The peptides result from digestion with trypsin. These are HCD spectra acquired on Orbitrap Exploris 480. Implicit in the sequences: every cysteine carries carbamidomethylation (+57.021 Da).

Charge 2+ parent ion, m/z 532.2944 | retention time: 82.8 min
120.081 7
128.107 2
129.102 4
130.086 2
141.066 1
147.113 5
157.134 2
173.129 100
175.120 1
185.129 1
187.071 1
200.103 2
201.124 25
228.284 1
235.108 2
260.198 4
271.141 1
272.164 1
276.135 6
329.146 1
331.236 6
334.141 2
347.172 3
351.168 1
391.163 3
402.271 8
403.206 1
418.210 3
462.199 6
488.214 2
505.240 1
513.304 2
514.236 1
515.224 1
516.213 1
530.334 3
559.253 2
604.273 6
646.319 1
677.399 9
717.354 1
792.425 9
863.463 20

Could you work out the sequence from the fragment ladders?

The neutral mass calculated from the precursor m/z 532.2944 and charge 2+ is 1062.574 Da.

y series (read from the C-terminus; start 19.018, water plus a proton):
y1 147.113: +128.095 = K
y2 260.198: +113.085 = L/I
y3 331.236: +71.038 = A
y4 402.271: +71.035 = A
y5 530.334: +128.063 = Q
y6 677.399: +147.065 = F
y7 792.425: +115.026 = D
y8 863.463: +71.038 = A
Interval from the last y ion to the full peptide (MH+): 200.12 = a gap that could be L/I + S, or T + V

The b-ion series, read from the N-terminus, with a start of 1.007 (one proton):
b2 201.124: +200.117 = a gap that could be L/I + S, or T + V
b3 272.164: +71.040 = A

So far the sequence reads [200.117]ADFQAALK, with masses in place of the unread parts. L stands for leucine or isoleucine, which have the same mass.

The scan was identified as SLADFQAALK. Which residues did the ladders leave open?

- SL: calculated 200.116, observed 200.117
Peptide mass: 1062.571 Da (calculated).

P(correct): 99%
Fragment assignments: 120.081 imm. F; 129.102 y1-H2O; 130.086 y1-NH3; 147.113 y1; 157.134 internal-LA-CO; 173.129 a2; 185.129 internal-LA; 187.071 internal-AD; 200.103 internal-QA; 201.124 b2; 260.198 y2; 271.141 internal-QAA; 272.164 b3; 276.135 internal-FQ; 331.236 y3; 334.141 internal-ADF; 347.172 internal-FQA; 391.163 internal-DFQ; 402.271 y4; 418.210 internal-FQAA; 462.199 internal-ADFQ; 513.304 y5-NH3; 530.334 y5; 677.399 y6; 792.425 y7; 863.463 y8